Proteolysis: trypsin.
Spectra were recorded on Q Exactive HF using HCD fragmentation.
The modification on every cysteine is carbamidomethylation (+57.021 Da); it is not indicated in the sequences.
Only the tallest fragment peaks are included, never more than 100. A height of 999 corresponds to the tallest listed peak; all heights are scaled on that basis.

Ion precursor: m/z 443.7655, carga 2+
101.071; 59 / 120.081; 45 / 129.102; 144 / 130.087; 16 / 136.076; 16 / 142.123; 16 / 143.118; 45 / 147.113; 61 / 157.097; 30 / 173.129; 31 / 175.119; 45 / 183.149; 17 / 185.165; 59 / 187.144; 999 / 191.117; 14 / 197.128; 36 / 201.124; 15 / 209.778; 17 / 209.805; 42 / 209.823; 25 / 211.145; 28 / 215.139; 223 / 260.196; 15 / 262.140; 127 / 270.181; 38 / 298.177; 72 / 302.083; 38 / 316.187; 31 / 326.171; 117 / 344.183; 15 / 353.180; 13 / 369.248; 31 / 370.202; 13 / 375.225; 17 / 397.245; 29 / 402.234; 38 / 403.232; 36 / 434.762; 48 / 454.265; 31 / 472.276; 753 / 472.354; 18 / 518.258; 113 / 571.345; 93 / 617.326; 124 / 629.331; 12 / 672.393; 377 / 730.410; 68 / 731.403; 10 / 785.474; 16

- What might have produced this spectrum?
  - TLTVPLDK	0.99

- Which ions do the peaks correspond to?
  147.113 = y1, 262.140 = y2, 375.225 = y3, 472.276 = y4, 571.345 = y5, 672.393 = y6, 785.474 = y7, 215.139 = b2, 316.187 = b3, 129.102 = y1-H2O, 130.087 = y1-NH3, 454.265 = y4-H2O, 197.128 = b2-H2O, 298.177 = b3-H2O, 397.245 = b4-H2O, 187.144 = a2, 434.762 = precursor-H2O^2, 173.129 = internal TV-CO, 183.149 = internal PL-CO, 201.124 = internal TV, 211.145 = internal PL, 326.171 = internal PLD
Probable co-eluting peptide: GVIVDIDR (2+), giving 157.097 = b2, 175.119 = y1, 270.181 = b3, 369.248 = b4, 403.232 = y3, 518.258 = y4, 617.326 = y5, 730.410 = y6